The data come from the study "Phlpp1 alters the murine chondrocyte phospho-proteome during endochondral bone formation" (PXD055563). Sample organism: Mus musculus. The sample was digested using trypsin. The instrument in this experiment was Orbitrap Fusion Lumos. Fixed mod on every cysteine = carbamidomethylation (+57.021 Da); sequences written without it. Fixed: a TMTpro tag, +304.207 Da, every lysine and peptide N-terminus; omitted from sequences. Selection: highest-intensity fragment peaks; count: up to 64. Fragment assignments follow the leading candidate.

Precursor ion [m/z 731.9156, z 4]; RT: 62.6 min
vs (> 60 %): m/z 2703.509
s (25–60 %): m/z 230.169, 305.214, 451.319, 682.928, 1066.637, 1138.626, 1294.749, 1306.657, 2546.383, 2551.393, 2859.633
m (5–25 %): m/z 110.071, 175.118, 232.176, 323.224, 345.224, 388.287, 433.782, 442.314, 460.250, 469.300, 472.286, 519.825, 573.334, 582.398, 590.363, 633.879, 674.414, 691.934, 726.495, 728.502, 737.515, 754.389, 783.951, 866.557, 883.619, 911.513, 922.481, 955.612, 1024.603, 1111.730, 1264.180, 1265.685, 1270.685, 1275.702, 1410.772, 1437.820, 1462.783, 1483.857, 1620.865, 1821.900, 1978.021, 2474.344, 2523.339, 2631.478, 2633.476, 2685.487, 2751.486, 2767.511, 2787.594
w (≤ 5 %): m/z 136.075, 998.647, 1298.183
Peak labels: 451.319 (y1 +K), 883.619 (y2 +K), 442.314 (y2^2+), 998.647 (y3 +D), 1111.730 (y4 +L), 1483.857 (y7 +NEE), 737.515 (b1 +K), 866.557 (b2 +E), 433.782 (b2^2+), 469.300 (b3^2+ +A), 1066.637 (b4 +E), 590.363 (b5^2+ +L), 1294.749 (b6 +D), 1620.865 (b9-64), 1978.021 (b12-64), 305.214 (intact tag)
Proposed sequence: KEAELDM[+15.9949]NEELDKK
Probability correct: 99%
Other contenders: n/a
Formula: C102[13C]28H218N22[15N]8O41S | Theoretical neutral mass: 2923.6319 Da | Error: +0.5 ppm | Protein's organism: Mus musculus | Observed mass: 2923.633 Da